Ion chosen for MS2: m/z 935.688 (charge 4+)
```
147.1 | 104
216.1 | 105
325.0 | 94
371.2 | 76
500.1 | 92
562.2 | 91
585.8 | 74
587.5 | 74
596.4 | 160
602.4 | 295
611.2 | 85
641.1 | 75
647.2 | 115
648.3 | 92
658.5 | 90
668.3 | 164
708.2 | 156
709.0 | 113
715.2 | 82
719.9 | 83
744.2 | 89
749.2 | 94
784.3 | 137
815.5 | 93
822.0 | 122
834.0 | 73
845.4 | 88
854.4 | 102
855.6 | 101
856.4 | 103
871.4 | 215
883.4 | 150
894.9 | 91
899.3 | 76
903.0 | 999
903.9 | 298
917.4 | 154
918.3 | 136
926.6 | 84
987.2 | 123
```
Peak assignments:
147.1: y1
899.3: y9
903.0: y18^2
987.2: y20^2
658.5: y20^3
719.9: y22^3
216.1: b2
715.2: b6
883.4: b8
647.2: y7 or y13^2
784.3: y8 or a7
854.4: y17^2 or y27^3
Peptide: SQPLC[Carbamidomethyl]EPAPLSGTSASPSPAPPAC[Carbamidomethyl]SQPAPDHPSSAASK
Conf.: high
Mods: carbamidomethylation on C5 and carbamidomethylation on C24 | Share of listed intensity explained: 39% | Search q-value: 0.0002 | Organism: Mus musculus | Order taken from the database: S1-Q2, P3-E6, P7-A8, P9-S16, P17-S18, P19-A20, P21-P29, D30-S37

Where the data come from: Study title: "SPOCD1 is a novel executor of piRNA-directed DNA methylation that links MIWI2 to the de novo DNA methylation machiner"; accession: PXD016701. Taxon: Mus musculus. Sample conditions: material: foetal testis; time: embryonic day 16.5; genotype: Spocd1 HA-tagged (Spocd1HA/+); treatment: benzonase; extract: anti-HA immunoprecipitation. The protein sample was treated with trypsin for digestion. Spectra from Orbitrap Fusion Lumos, fragmentation method HCD. MS2 resolution: low (0.5 m/z tolerance).